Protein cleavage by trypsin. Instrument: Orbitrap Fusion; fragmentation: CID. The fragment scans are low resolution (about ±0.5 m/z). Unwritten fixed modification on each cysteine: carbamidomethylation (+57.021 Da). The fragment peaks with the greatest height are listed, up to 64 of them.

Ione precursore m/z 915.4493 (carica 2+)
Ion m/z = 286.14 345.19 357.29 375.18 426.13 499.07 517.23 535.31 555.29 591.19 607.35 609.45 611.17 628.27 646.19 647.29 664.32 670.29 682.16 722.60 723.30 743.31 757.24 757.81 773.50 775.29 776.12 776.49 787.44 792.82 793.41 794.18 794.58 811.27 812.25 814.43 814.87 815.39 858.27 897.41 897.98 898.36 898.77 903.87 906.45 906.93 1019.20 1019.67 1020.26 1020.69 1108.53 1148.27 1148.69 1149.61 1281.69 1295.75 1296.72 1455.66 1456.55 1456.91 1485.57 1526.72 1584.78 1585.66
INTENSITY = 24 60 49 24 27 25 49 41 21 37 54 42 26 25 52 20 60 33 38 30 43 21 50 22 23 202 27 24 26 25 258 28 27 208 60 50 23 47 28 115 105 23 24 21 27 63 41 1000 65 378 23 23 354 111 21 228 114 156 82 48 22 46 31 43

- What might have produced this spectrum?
  #1 TTTACFEPSLDYVVVK	0.99

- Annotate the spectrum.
  345.19: y3
607.35: y5
1019.67: y9
1148.69: y10
1295.75: y11
1455.66: y12
1526.72: y13
814.43: y14²⁺
375.18: b4
535.31: b5
682.16: b6
811.27: b7
1108.53: b10
1485.57: b13
1584.78: b14
286.14: b3-H2O
357.29: b4-H2O
517.23: b5-H2O
664.32: b6-H2O
793.41: b7-H2O
906.45: precursor-H2O²⁺
812.25: b7 isotope
1149.61: y10 isotope
1296.72: y11 isotope
1456.55: y12 isotope

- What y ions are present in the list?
  y3, y5, y9, y10, y11, y12, y13 and y14.

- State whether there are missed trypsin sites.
  The peptide contains none.

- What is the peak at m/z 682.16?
  The signal at m/z 682.16 is annotated b6: the first 6 residues (TTTACF), charge 1+.

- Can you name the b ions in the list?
  b4, b5, b6, b7, b10, b13 and b14.